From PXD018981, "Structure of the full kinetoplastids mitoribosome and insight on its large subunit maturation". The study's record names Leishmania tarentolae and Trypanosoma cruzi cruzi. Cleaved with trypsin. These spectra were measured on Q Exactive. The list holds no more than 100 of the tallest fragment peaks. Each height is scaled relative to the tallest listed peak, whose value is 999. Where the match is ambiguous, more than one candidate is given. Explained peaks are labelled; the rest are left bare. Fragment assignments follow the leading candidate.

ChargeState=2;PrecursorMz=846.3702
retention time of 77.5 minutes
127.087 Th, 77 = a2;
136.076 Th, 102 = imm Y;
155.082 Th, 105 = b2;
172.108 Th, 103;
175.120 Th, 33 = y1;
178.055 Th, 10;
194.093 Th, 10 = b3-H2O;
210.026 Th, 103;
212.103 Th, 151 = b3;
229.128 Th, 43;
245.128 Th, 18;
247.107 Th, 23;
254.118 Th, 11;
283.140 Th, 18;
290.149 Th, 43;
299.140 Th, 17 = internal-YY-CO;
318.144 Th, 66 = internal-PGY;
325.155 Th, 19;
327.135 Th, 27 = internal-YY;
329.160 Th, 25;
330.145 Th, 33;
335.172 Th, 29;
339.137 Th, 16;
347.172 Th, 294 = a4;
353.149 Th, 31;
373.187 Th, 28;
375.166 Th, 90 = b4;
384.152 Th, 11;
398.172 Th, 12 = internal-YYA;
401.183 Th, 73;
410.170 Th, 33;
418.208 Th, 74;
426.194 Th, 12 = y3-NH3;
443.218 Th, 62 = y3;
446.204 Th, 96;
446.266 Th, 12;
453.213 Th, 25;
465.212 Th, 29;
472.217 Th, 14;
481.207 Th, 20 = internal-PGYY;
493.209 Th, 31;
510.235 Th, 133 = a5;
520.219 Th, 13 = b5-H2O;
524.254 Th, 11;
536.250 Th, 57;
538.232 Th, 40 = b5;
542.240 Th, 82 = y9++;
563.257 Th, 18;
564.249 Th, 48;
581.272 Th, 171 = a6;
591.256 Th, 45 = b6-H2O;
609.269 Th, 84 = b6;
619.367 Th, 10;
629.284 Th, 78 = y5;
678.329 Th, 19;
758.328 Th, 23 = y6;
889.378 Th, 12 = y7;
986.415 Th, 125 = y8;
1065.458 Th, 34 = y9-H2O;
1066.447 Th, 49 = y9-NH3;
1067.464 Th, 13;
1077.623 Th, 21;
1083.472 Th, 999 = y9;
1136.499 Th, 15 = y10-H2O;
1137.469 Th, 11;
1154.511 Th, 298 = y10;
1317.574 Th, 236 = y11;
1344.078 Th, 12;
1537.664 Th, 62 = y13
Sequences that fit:
1. GPGYYAPPMEGEHMR | 0.99
Chemical formula: C74H106N20O22S2 | Theoretical neutral mass: 1690.7232 Da | Precursor mass error: +1.6 ppm | Share of listed intensity explained: 75% | Bond coverage: 11 of 14 | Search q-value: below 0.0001 | Protein: Uncharacterized protein (LtaPh_2409100, A0A640KI98) | Residues: 719-733 | Organism: Leishmania tarentolae | Neutral mass: 1690.726 Da | Residues the ladder does not order: G1-P2, G11-E12, H13-M14